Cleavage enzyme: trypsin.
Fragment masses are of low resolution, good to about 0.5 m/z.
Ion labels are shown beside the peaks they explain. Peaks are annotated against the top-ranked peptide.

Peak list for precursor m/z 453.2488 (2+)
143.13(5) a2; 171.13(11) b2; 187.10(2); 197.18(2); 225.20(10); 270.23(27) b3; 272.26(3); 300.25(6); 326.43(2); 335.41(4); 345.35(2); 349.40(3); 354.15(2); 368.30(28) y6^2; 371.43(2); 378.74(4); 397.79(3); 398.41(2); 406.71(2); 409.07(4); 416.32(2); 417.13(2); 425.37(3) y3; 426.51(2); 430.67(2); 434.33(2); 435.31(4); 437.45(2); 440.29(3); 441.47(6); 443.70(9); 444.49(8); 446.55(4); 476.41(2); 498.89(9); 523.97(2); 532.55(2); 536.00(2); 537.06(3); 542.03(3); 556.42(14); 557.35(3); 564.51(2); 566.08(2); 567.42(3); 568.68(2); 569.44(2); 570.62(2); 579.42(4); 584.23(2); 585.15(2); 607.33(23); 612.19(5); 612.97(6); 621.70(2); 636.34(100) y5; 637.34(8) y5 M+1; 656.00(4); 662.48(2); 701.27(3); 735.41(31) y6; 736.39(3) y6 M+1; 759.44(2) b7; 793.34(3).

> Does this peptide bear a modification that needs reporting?
No modification to report.

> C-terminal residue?
K (lysine).

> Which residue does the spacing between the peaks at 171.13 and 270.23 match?
Difference 99.10, in line with valine (V) (residue mass 99.07).

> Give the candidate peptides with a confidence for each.
GIVPNFMK
Certainty: 95%